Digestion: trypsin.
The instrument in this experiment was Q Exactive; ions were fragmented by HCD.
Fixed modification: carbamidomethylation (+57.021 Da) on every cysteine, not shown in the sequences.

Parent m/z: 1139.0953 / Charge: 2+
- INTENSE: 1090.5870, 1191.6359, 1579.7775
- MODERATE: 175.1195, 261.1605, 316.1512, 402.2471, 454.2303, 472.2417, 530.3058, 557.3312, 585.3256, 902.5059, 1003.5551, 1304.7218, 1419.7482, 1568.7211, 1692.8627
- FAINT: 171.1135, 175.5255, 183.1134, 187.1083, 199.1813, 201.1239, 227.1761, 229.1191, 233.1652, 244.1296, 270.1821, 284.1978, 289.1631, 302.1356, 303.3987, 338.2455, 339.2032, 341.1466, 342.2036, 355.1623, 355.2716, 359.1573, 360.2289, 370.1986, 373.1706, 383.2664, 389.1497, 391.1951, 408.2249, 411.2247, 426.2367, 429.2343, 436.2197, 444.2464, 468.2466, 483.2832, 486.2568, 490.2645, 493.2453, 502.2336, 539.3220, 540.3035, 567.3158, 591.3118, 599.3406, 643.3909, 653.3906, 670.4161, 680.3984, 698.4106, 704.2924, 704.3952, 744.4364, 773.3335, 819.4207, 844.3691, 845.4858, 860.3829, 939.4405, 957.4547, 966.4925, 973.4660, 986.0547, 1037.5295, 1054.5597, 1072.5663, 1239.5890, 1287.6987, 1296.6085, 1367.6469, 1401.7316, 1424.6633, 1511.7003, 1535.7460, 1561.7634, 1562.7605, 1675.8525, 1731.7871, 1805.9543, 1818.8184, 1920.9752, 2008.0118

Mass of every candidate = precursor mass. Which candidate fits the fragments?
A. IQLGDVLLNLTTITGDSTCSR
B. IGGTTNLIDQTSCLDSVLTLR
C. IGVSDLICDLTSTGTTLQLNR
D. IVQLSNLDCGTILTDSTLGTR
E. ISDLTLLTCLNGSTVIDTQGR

Candidate C, IGVSDLICDLTSTGTTLQLNR.

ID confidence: firm, 99%
Fragment assignments:
- y14+, 1579.7775
- y11+, 1191.6359
- y10+, 1090.5870
- y15+, 1692.8627
- y8+, 902.5059
- y12+, 1304.7218
- y13+, 1419.7482
- b5+, 472.2417
- b6+, 585.3256
- y9+, 1003.5551
- y4+, 530.3058
- y1+, 175.1195
- b5-H2O+, 454.2303
- int(SDL), 316.1512
- a6+, 557.3312
- y3+, 402.2471
- y6+, 744.4364
- int(SDLI), 429.2343
- b6-H2O+, 567.3158
- y2+, 289.1631
- y5+, 643.3909
- y16+, 1805.9543
- b9+, 973.4660
- y14-NH3+, 1562.7605
- b7+, 698.4106
- int(GVSD), 359.1573
- y14-H2O+, 1561.7634
- a5+, 444.2464
- y7+, 845.4858
- a7+, 670.4161
- y17+, 1920.9752
- int(ICD), 389.1497
- int(GVS), 244.1296
- int(LI-CO), 199.1813
- int(DLI), 342.2036
- int(LI), 227.1761
- int(DL), 229.1191
- int(VSD), 302.1356
- y13-H2O+, 1401.7316
- y18+, 2008.0118
- b3+, 270.1821
- b2+, 171.1135
- b7-H2O+, 680.3984
- int(DLIC), 502.2336
- y12-NH3+, 1287.6987
- int(VS), 187.1083
- int(DL-CO), 201.1239
- b4-H2O+, 339.2032